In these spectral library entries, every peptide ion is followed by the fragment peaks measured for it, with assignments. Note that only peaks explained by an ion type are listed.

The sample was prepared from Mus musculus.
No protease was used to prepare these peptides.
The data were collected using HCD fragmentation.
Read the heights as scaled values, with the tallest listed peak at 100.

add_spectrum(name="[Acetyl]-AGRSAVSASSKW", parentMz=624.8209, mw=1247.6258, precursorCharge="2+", mz=np.array([159.092, 205.097, 285.156, 303.167, 316.166, 333.192, 362.691, 406.207, 420.225, 450.210, 485.247, 507.257, 556.321, 584.316, 615.816, 653.337, 665.326, 671.348, 714.390, 742.385, 801.422, 811.407, 829.417, 888.454, 898.439, 916.449, 1044.545]), intensity=np.array([19, 26, 7, 17, 7, 40, 8, 6, 12, 5, 9, 8, 8, 42, 23, 7, 9, 18, 14, 48, 16, 13, 60, 35, 20, 100, 23]), ann=["immonium W", "y1", "SSK-H2O internal", "SSK internal", "y2-NH3", "y2", "b8-H2O 2+", "b9-H2O 2+", "y3", "b10-NH3 2+", "b5", "y4", "a6", "b6", "precursor-H2O 2+", "b7-H2O", "y6", "b7", "a8", "b8", "a9", "b9-H2O", "b9", "a10", "b10-H2O", "b10", "b11"])
Confidence in the match: firm